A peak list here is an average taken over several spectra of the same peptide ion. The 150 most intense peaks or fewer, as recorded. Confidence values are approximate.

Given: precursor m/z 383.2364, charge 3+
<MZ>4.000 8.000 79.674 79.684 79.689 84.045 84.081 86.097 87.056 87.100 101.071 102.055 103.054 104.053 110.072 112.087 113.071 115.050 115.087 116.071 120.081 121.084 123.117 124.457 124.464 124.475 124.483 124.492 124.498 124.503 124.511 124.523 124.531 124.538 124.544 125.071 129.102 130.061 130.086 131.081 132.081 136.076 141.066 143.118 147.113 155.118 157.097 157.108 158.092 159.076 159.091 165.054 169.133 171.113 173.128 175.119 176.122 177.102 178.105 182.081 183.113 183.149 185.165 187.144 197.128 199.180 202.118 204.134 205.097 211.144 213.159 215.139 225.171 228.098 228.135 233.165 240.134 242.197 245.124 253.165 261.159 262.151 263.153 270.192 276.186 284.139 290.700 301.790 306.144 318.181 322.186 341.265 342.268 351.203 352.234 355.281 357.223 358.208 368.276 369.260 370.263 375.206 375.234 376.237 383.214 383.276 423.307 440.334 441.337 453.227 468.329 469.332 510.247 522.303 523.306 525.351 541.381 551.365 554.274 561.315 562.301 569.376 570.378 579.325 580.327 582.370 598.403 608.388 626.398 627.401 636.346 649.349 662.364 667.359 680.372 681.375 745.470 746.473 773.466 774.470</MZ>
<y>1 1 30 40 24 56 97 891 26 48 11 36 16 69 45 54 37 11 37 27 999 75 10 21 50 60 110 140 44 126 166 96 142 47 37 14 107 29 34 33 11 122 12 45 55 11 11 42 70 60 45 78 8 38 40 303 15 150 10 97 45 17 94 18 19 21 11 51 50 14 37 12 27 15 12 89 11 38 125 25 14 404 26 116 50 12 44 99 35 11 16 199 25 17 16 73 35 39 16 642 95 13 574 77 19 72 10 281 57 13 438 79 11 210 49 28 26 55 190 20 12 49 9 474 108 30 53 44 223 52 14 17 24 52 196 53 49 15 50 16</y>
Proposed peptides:
- RLVVTGFISR 0.99
Chemical formula: C52H90N16O13; Explained intensity: 71%; Backbone bonds with an ion: 8 of 9; From protein: Bifunctional aspartokinase/homoserine dehydrogenase 2 (metL, P00562); Location: 187-196; Residues the ladder does not order: R1-L2
Matched peaks:
86.097,immonium L/I
87.100,immonium L/I iso1
112.087,immonium R-NH3
120.081,immonium F
121.084,immonium F iso1
131.081,int(TG-CO)
141.066,int(TG-H2O)
157.108,y1-H2O+
158.092,y1-NH3+
159.076,int(TG)
175.119,y1+
176.122,y1+ iso1
177.102,int(GF-CO)
178.105,int(GF-CO) iso1
185.165,int(LV-CO)
205.097,int(GF)
213.159,int(LV)
233.165,int(FI-CO)
242.197,a2+
245.124,y2-NH3+
253.165,b2-NH3+
261.159,int(FI)
262.151,y2+
263.153,y2+ iso1
270.192,b2+
276.186,b5-H2O++
306.144,int(TGF)
318.181,int(GFI)
341.265,a3+
342.268,a3+ iso1
352.234,b3-NH3+
357.223,y3-H2O+
358.208,y3-NH3+
369.260,b3+
370.263,b3+ iso1
375.234,y3+
376.237,y3+ iso1
440.334,a4+
441.337,a4+ iso1
468.329,b4+
469.332,b4+ iso1
522.303,y4+
523.306,y4+ iso1
541.381,a5+
551.365,b5-H2O+
561.315,y5-H2O+
562.301,y5-NH3+
569.376,b5+
570.378,b5+ iso1
579.325,y5+
580.327,y5+ iso1
598.403,a6+
608.388,b6-H2O+
626.398,b6+
627.401,b6+ iso1
662.364,y6-H2O+
680.372,y6+
681.375,y6+ iso1
745.470,a7+
746.473,a7+ iso1
773.466,b7+
774.470,b7+ iso1

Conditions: Sample organism: Escherichia coli. Fragmentation technique: HCD.